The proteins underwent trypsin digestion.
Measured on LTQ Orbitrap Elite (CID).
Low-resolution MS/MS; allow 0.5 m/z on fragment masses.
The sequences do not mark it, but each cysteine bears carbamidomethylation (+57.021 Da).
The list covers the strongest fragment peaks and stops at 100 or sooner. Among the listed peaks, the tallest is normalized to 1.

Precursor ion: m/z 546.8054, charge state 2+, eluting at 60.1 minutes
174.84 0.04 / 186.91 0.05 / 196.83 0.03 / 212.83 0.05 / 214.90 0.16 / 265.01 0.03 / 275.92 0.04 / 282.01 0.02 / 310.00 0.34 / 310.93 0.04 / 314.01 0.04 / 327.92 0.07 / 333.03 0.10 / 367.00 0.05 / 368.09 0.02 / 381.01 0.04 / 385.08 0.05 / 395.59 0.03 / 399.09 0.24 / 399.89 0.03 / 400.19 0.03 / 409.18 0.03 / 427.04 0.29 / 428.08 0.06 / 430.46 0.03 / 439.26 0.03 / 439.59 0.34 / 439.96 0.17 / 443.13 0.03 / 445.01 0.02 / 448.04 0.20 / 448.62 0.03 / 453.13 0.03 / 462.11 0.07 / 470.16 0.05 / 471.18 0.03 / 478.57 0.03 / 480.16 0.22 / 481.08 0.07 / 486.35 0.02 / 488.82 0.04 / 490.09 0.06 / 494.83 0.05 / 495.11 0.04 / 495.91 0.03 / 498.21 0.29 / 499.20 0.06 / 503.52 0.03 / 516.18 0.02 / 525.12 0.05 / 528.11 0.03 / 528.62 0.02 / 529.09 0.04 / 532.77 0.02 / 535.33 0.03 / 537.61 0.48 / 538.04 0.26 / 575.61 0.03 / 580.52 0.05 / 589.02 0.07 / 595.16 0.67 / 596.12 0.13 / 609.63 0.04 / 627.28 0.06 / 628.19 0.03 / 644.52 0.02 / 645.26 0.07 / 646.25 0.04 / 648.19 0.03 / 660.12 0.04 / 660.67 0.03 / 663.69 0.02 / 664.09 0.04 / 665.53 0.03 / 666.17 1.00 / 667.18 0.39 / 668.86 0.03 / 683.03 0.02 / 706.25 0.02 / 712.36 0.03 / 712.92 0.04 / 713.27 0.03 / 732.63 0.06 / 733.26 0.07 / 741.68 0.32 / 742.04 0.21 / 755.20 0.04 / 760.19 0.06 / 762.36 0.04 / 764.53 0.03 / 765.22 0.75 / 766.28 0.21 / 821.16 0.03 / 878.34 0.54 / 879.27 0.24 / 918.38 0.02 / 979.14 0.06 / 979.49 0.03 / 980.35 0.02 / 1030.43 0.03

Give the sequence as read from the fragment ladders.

The precursor at m/z 546.8054, charge 2+, has a neutral mass of 1091.596 Da.

y series (read from the C-terminus; start 19.018, water plus a proton):
y 333.03: +314.01 = a mass that would fit K/Q + W
y 448.04: +115.01 = D
y 595.16: +147.12 = F
y 666.17: +71.01 = A
y 765.22: +99.05 = V
y 878.34: +113.12 = L/I
The last y ion falls 214.26 short of MH+, which corresponds to a mass that would fit D + V, or L/I + T

b ladder as read from the N-terminus, with a proton (1.007) as the base:
b2 214.90: +213.89 = a mass that would fit D + V, or L/I + T
b4 427.04: +212.14 = a mass that would fit D + P, or L/I + V
b5 498.21: +71.17 = A
b6 645.26: +147.05 = F
b7 760.19: +114.93 = D
b9 918.38: +158.19 = a mass that would fit A + S, or G + T
Remainder from the last b ion to MH+ minus water: 156.21 = R

Reading, N- to C-terminus: (213.89 Da)LVAFD(158.19 Da)R (unresolved stretches are given as masses). L = Leu or Ile.

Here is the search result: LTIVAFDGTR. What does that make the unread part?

Gap 213.89 -> LT (214.132)
Gap 158.19 -> GT (158.069)
The peptide's calculated mass is 1091.598 Da.

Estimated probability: 99%
Peaks accounted for:
a2 186.91
b2 214.90
b3-H2O 310.00
y3 333.03
a4 399.09
b4-H2O 409.18
b4 427.04
b4 M+1 428.08
y8^2+ 439.59
y4 448.04
b5-H2O 480.16
b5-H2O M+1 481.08
b5 498.21
b5 M+1 499.20
precursor-H2O^2+ 537.61
y5 595.16
y5 M+1 596.12
b6-H2O 627.28
b6-H2O M+1 628.19
b6 645.26
b6 M+1 646.25
y6-H2O 648.19
y6 666.17
y6 M+1 667.18
b7 760.19
y7 765.22
y7 M+1 766.28
y8 878.34
y8 M+1 879.27
b9 918.38